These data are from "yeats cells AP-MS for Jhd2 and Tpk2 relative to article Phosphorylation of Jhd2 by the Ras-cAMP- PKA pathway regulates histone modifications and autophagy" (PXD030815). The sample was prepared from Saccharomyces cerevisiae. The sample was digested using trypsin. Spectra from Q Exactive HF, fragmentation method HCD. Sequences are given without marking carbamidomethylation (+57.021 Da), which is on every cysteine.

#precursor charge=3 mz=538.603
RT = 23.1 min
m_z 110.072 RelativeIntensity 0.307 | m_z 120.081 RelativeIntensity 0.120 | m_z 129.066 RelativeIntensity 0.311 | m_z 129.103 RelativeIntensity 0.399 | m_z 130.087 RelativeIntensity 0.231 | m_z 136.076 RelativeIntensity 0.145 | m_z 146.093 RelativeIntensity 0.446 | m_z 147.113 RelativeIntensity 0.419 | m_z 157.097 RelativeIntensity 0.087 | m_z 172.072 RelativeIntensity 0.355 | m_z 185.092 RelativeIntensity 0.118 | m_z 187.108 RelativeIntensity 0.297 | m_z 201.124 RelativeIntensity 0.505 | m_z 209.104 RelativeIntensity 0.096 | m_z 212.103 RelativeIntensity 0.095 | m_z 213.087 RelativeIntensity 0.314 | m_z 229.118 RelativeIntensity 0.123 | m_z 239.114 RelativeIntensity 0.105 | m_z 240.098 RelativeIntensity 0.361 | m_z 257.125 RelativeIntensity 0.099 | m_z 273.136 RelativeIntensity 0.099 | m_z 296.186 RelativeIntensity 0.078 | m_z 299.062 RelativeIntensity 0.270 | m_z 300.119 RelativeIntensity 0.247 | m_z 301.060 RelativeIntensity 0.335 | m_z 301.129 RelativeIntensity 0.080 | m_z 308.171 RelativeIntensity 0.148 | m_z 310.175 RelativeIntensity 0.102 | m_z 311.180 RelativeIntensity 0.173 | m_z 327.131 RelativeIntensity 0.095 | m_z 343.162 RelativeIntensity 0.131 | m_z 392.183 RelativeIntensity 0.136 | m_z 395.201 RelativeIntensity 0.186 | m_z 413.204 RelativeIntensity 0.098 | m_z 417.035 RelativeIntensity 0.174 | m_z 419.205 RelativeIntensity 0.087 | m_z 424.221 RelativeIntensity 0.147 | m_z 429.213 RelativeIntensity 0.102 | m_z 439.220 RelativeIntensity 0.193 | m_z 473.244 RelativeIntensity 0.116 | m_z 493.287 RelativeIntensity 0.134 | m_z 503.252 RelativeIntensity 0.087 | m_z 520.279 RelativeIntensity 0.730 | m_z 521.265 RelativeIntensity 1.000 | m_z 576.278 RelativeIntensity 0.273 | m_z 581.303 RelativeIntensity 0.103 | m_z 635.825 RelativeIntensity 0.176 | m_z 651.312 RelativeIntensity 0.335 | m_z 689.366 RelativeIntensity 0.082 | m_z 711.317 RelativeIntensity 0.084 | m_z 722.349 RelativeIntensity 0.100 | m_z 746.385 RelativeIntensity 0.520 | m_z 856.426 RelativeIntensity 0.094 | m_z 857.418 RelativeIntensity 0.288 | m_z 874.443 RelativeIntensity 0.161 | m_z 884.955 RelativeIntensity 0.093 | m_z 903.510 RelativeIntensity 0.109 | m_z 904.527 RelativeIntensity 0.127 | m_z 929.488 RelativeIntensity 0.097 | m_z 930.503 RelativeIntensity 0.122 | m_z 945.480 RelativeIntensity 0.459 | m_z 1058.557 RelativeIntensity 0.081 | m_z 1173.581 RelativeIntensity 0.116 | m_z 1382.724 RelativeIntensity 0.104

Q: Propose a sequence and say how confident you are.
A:
1. QQSPDIAQGLHYEK [0.99]

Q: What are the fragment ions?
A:
y_1 147.11
y_3 439.22
y_4 576.28
y_5 689.37
y_6 746.39
y_7 874.44
y_8 945.48
y_8++ 473.24
y_9 1058.56
y_10 1173.58
y_11++ 635.83
y_11+++ 424.22
b_2 257.13
y_1-H2O 129.10
y_1-NH3 130.09
y_7-H2O 856.43
y_7-NH3 857.42
y_7-NH3++ 429.21
b_2-H2O 239.11
b_2-NH3 240.10
b_3-NH3 327.13
b_6-H2O 651.31
b_7-H2O 722.35
internal SP-CO 157.10
internal SP 185.09
internal DI-CO 201.12
internal PD 213.09
internal DI 229.12
internal HY-CO 273.14
internal SPD 300.12
internal HY 301.13
internal GLH 308.17
internal SPDI 413.20
H immonium 110.07
Y immonium 136.08